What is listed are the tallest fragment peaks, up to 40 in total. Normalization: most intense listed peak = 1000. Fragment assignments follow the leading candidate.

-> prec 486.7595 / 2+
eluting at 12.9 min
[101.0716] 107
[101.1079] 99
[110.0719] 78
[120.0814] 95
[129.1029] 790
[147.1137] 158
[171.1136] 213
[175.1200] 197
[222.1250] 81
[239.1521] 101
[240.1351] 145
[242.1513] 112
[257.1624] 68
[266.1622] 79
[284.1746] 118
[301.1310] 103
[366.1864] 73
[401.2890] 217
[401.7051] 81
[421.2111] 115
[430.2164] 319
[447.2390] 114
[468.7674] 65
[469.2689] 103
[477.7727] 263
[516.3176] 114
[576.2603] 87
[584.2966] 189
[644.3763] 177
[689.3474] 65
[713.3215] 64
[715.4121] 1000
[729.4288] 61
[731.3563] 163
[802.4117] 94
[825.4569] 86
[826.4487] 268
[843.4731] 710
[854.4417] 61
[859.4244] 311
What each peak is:
147.1137: y1 +K
284.1746: y2 +H
447.2390: y3 +Y
584.2966: y4 +H
366.1864: y5^2 +F
401.7051: y6^2 +A
859.4244: y7 +G
430.2164: y7^2
171.1136: b2 +LG
242.1513: b3 +A
689.3474: b6 +FHY
129.1029: y1-H2O
266.1622: y2-H2O
101.1079: K immonium
110.0719: H immonium
120.0814: F immonium
Rank 1: LGAFHYHK
Match probability: 0.99
Molecular formula: C47H65N13O10 | Calculated mass: 971.4977 Da | Share of listed intensity explained: 39% | Protein match: Response regulator (C3Y92_02655, A0A4P6HGV2) | Protein positions: 96-103
Probably mixed in: KQAQDLLR [z=2] - y1 175.1200, b2 257.1624, y3 401.2890, y4 516.3176, y5 644.3763, y6 715.4121, y7 843.4731

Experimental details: Experimental condition: material: cells; genotype: wild type; treatment: electron donor: methanol; dose: 20 mM; medium: sulfate basal medium with cobalt and vitamin B12; time: mid-exponential phase. Cleavage enzyme: trypsin. Run on Orbitrap Exploris 480, fragmented with HCD.